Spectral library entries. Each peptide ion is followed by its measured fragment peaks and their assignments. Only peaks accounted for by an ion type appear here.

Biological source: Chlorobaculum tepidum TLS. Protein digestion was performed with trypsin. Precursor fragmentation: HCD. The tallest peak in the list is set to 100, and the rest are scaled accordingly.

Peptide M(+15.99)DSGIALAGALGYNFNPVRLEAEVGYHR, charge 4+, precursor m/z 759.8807
[
185.128|5 (internal-IA)
242.150|6 (internal-GIA)
263.069|12 (b2+)
448.218|5 (internal-LGYN)
492.213|6 (a5+)
520.208|8 (b5+)
527.244|5 (b6-CH4SO+)
532.266|7 (y4+)
573.237|6 (b6-H2O+)
591.244|22 (b6+)
631.328|7 (y5+)
704.329|12 (b7+)
713.383|31 (y12++)
770.403|17 (y13++)
831.415|12 (y7+)
832.396|16 (b9+)
843.936|23 (y14++)
891.957|5 (y15-H2O++)
892.451|10 (y15-NH3++)
900.961|36 (y15++)
903.427|7 (b10+)
960.451|8 (y8+)
982.493|30 (b19++)
1002.489|16 (y17-NH3++)
1011.002|100 (y17++)
1016.502|11 (b11+)
1067.543|24 (y18++)
1068.045|37 (y18++ M+1)
1073.531|10 (b12+)
1131.574|24 (y20++)
1167.094|14 (y21++)
1408.738|7 (y12-NH3+)
]
Assignment confidence: high

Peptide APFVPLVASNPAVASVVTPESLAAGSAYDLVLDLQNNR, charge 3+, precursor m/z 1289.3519
[
201.124|12 (internal-VT)
227.102|12 (internal-PE)
245.128|13 (internal-PF)
268.165|11 (internal-PAV)
296.124|13 (internal-PES-H2O)
310.213|10 (internal-VPL)
314.134|41 (internal-PES)
316.165|30 (b3+)
339.203|15 (internal-PAVA)
344.196|11 (internal-PFV)
381.250|13 (internal-PLVA)
387.241|11 (a4+)
403.205|23 (y3+)
415.233|30 (b4+)
427.219|13 (internal-VTPE)
498.255|12 (internal-PESLA)
531.265|24 (y4+)
625.370|21 (b6+)
644.347|100 (y5+)
724.439|26 (b7+)
759.374|40 (y6+)
872.459|68 (y7+)
971.526|30 (y8+)
978.542|15 (b10-H2O+)
996.550|55 (b10+)
1084.613|40 (y9+)
1164.636|28 (b12+)
1199.640|28 (y10+)
1362.697|50 (y11+)
1404.763|16 (b15-NH3+)
1433.740|27 (y12+)
1520.774|36 (y13+)
1577.789|74 (y14+)
1648.824|37 (y15+)
1719.869|31 (y16+)
]
Assignment confidence: high